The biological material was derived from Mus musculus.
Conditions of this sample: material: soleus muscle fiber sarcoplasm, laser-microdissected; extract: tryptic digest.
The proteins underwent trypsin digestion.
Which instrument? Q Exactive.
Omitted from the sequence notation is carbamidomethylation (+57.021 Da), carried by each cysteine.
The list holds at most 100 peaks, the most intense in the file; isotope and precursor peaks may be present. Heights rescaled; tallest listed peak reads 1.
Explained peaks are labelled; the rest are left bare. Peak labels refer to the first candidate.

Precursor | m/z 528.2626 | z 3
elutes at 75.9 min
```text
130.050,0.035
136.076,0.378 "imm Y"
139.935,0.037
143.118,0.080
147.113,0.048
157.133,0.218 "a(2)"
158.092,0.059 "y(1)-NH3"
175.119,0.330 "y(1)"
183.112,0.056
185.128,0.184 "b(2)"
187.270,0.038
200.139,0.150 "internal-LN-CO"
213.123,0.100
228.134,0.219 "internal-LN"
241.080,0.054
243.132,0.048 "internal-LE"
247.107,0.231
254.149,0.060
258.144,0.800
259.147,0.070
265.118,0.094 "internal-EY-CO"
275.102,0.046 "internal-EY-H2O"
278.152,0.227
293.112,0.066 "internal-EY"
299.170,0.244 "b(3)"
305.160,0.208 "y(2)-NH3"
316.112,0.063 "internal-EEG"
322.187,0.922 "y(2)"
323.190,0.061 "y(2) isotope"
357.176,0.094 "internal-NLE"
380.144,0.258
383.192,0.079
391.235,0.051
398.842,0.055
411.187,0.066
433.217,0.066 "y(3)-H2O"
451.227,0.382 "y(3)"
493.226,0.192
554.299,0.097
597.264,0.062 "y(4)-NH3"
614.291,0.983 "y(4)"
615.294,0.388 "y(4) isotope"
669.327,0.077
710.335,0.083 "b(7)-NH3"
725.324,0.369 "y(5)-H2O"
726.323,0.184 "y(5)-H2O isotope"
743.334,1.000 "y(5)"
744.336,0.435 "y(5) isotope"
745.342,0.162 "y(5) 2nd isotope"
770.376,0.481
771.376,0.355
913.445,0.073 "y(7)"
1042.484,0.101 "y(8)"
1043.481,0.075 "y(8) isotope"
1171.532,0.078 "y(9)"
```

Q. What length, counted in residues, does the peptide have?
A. It has 13 residues.

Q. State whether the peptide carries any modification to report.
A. No, none to report.

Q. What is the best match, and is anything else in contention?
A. ALNLEEGIEYEFR - 0.99